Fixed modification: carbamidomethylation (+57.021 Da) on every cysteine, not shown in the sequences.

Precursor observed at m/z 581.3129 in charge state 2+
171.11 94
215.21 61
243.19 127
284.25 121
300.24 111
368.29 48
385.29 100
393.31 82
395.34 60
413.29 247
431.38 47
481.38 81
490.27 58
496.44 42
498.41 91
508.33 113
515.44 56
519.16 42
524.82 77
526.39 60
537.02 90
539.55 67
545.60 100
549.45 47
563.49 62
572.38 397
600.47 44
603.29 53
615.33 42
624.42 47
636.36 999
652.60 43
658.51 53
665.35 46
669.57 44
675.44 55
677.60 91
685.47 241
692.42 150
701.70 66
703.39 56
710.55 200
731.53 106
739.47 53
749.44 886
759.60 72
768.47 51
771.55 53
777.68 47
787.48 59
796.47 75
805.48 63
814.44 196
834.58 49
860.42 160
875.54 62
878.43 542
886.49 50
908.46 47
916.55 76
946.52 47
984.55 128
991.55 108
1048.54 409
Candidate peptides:
1) LGLELGADM[Oxidation]VK (0.99)
Mods: oxidation on M9 | Theoretical neutral mass: 1160.6111 Da | Measured neutral mass: 1160.611 Da
Peak identities:
- 171.11: b2
- 284.25: b3
- 385.29: a4
- 393.31: y3
- 395.34: b4-H2O
- 413.29: b4
- 490.27: y4-H2O
- 496.44: y9++
- 498.41: a5
- 508.33: y4
- 524.82: y10++
- 526.39: b5
- 572.38: p-H2O++
- 636.36: y6
- 749.44: y7
- 860.42: y8-H2O
- 878.43: y8
- 916.55: b9
- 991.55: y9
- 1048.54: y10

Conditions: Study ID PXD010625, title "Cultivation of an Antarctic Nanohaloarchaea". Sample conditions: run type: fraction series; organism: Candidatus Nanohaloarchaeum antarcticus with Halorubrum lacusprofundi (enrichment co-culture); material: cells (whole cell protein extract); extract: SDS-PAGE gel slice, in-gel trypsin digest; fraction: gel slice below 52 kDa. Enzyme used for proteolysis: trypsin. Mass spectrometer used: Orbitrap Fusion Lumos. Fragment m/z values are accurate only to about 0.5.